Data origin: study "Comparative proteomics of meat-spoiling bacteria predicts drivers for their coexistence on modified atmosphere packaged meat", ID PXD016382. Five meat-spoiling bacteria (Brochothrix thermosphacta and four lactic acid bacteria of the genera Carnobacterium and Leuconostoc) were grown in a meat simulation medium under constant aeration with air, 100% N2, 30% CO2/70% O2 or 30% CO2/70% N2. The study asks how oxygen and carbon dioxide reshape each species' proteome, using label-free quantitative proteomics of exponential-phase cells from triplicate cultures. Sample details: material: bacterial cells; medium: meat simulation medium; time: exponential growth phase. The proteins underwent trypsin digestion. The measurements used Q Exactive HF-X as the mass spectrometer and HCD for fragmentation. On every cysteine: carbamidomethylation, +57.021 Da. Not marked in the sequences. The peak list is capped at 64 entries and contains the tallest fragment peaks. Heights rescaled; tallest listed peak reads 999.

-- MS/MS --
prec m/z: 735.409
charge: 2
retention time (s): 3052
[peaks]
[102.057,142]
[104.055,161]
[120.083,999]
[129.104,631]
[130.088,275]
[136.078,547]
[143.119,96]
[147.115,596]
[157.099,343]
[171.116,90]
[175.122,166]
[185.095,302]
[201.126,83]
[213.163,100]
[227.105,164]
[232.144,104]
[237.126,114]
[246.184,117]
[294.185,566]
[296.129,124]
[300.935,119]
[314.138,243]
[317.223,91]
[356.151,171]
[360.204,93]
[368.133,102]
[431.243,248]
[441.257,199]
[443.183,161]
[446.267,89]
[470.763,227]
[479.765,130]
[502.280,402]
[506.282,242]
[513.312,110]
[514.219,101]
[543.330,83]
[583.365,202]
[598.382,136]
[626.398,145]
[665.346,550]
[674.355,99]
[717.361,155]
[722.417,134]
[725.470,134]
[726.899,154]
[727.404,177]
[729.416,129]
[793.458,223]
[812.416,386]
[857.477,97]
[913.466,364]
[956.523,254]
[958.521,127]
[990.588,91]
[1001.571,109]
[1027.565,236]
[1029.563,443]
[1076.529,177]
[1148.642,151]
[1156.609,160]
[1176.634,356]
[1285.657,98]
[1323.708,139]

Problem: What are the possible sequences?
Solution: RINTIMQTAFFK 99%

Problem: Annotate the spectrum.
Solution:
m/z 147.115: y(1)
m/z 294.185: y(2)
m/z 441.257: y(3)
m/z 598.382: b(5)
m/z 729.416: b(6)
m/z 857.477: b(7)
m/z 958.521: b(8)
m/z 479.765: b(8)(2+)
m/z 1029.563: b(9)
m/z 1176.634: b(10)
m/z 1323.708: b(11)
m/z 129.104: y(1)-18
m/z 130.088: y(1)-17
m/z 470.763: b(8)-18(2+)
m/z 506.282: b(9)-18(2+)
m/z 1001.571: a(9)
m/z 1148.642: a(10)
m/z 726.899: parent-17(2+)
m/z 104.055: imm. M
m/z 120.083: imm. F
m/z 727.404: parent-17(2+) iso1
Looks chimeric with: VADKVLVGGGMTYTFYAAQGR (3+), giving b(2) 171.116, y(1) 175.122, y(2) 232.144, y(3) 360.204, y(4) 431.243, y(5) 502.280, b(5) 513.312, b(6) 626.398, y(6) 665.346, b(7) 725.470, y(7) 812.416, y(8) 913.466, y(9) 1076.529